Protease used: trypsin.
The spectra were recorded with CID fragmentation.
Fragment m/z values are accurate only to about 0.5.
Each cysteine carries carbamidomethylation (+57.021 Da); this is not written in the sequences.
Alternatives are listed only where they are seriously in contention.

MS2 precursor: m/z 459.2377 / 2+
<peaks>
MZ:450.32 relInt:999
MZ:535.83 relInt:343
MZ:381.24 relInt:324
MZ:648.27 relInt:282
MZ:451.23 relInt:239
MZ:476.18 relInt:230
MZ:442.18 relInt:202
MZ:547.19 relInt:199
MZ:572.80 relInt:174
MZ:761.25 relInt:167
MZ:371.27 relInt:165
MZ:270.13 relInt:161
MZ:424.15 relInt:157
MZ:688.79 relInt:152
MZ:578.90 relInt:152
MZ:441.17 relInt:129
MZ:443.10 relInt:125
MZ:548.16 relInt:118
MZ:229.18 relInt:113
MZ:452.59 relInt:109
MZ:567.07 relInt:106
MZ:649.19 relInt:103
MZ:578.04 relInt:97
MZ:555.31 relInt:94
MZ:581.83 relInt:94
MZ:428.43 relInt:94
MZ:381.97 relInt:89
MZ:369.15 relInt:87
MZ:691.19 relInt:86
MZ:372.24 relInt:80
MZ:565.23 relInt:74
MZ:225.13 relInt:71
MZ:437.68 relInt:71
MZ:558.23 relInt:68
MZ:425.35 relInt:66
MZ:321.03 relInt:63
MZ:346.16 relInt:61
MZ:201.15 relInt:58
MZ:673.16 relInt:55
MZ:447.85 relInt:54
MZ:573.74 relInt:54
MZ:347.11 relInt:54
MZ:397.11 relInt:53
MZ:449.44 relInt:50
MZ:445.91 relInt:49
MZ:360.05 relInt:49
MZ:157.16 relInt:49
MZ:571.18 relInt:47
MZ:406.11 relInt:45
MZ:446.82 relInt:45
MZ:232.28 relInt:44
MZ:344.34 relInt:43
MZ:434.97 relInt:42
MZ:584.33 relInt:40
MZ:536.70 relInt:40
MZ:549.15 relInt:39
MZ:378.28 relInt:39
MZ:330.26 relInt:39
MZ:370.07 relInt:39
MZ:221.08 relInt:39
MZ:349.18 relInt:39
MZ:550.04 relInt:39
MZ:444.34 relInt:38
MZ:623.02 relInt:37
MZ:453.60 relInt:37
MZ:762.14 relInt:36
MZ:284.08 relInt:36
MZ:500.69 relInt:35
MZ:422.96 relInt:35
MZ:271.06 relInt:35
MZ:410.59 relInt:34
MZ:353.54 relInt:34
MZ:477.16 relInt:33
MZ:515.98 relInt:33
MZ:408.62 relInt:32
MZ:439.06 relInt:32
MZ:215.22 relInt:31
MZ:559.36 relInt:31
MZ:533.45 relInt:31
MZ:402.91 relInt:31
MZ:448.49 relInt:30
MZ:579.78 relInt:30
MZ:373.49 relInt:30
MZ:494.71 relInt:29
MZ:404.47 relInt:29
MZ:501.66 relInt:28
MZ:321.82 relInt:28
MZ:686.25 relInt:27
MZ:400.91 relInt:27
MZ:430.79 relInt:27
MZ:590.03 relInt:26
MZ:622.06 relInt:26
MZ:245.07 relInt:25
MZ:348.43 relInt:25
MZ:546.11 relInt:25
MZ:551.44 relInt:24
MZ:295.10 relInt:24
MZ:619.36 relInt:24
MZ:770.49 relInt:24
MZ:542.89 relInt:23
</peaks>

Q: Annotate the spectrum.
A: {"476.18": "y(4)", "547.19": "y(5) +A", "648.27": "y(6) +T", "761.25": "y(7) +L", "381.24": "y(7)(2+)", "270.13": "b(3) +GVL", "371.27": "b(4) +T", "442.18": "b(5) +A", "571.18": "b(6) +E", "686.25": "b(7) +D", "424.15": "b(5)-H2O", "450.32": "p-H2O(2+)", "477.16": "y(4) M+1", "649.19": "y(6) M+1", "762.14": "y(7) M+1"}

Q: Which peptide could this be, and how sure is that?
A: {"GVLTAEDGR": "near certain, 99%"}